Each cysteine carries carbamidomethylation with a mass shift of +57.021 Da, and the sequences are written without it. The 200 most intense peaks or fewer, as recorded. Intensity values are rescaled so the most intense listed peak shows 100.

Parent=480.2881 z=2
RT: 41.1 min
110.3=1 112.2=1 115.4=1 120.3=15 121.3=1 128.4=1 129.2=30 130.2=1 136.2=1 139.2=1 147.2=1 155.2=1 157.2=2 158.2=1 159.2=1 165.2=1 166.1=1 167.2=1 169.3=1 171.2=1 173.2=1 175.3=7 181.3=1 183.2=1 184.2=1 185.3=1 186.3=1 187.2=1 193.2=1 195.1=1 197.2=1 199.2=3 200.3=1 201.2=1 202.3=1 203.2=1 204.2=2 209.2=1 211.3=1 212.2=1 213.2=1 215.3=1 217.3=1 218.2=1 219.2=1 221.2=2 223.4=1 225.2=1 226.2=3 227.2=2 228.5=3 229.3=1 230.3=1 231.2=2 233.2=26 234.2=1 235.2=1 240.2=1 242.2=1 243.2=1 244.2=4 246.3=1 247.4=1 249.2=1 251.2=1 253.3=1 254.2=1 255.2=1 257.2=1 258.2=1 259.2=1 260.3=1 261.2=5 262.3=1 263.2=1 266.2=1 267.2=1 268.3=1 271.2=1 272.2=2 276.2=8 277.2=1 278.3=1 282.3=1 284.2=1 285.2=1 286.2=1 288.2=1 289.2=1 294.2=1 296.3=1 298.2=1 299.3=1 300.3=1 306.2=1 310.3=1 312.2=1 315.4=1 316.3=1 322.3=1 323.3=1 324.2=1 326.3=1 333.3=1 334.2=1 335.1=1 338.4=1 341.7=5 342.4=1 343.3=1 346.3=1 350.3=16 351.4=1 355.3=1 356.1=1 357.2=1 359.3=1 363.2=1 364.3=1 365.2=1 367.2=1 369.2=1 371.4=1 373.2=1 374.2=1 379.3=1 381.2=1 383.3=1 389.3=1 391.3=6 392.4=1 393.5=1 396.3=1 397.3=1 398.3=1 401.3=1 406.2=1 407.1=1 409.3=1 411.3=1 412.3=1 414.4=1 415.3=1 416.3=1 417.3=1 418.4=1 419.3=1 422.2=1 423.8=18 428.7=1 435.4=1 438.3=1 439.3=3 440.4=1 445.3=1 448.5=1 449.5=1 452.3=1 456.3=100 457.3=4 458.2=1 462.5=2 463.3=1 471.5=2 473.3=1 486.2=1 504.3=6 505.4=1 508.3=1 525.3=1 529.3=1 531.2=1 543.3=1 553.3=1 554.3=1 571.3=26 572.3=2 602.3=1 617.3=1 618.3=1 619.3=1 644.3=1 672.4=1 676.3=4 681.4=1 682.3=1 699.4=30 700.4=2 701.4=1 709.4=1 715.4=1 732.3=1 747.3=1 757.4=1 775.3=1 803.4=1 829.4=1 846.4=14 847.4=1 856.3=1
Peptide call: IFKDPALR
Chance of being right: 0.99
Monoisotopic mass: 958.5600 Da; Mass error: +1.7 ppm; Bonds covered: 5 of 7; Protein match: Putative DNA-directed RNA polymerase beta' subunit (SPN3US_0035, G5DEC8); Location: 172-179; Species: Salmonella phage; Precursor neutral mass: 958.562 Da
Peak labels:
120.3 → immonium F
175.3 → y1
233.2 → a2
261.2 → b2
350.3 → y6++
423.8 → y7++
439.3 → y4-NH3
440.4 → y4-NH3 13C
456.3 → y4
457.3 → y4 13C
504.3 → b4
505.4 → b4 13C
571.3 → y5
572.3 → y5 13C
699.4 → y6
700.4 → y6 13C
846.4 → y7
847.4 → y7 13C

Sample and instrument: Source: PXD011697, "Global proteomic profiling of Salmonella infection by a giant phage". The specimen is from Salmonella phage SPN3US. Protein digestion was performed with trypsin. Note that the instrument was Orbitrap Fusion Lumos. Fragments were measured at unit resolution, so match them within 0.5 m/z.